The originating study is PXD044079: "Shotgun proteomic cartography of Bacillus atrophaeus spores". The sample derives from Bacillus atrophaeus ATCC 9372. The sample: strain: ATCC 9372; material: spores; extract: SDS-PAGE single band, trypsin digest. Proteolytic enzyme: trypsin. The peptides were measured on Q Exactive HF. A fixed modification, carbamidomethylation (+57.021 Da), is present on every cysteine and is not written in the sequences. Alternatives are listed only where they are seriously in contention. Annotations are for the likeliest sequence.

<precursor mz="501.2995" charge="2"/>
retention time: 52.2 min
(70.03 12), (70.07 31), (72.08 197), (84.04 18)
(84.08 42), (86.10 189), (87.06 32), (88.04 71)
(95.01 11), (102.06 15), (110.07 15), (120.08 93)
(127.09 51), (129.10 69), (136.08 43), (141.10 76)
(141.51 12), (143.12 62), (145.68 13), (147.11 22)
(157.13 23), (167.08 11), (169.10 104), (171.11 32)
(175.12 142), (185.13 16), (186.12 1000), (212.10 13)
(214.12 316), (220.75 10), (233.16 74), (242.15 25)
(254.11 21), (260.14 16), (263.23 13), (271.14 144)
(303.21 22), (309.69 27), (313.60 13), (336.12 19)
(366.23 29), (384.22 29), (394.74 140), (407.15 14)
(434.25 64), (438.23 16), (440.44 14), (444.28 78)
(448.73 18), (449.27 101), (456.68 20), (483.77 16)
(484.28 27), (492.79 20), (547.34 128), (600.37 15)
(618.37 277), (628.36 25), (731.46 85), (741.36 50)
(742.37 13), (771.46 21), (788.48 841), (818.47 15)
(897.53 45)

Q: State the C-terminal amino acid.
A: Arginine (R).

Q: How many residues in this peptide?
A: 9 residues in total.

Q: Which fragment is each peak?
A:
72.08 immonium V
84.08 immonium K-NH3
86.10 immonium L/I
87.06 a1
143.12 internal GL-CO
157.13 internal LA-CO
171.11 internal GL
175.12 y1
185.13 internal LA
186.12 a2
214.12 b2
242.15 internal GLA
254.11 b3-NH3
260.14 internal MK
271.14 b3
303.21 y2
309.69 y5^2
366.23 y6^2
384.22 b4
394.74 y7^2
434.25 y3
438.23 b5-NH3
444.28 y8^2
492.79 precursor-NH3^2
547.34 y4
618.37 y5
731.46 y6
771.46 y7-NH3
788.48 y7

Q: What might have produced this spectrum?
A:
* NVGLALMKR (0.99)

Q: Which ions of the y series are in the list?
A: y1, y2, y3, y4, y5, y6, y7 and y8.

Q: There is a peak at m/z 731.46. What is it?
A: Identity of m/z 731.46: y6 - the last 6 residues (LALMKR), charge 1+.

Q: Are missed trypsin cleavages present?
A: Count: 1. Location: after K8.

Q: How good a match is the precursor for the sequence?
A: With a calculated m/z of 501.2999, the error comes to -0.7 ppm.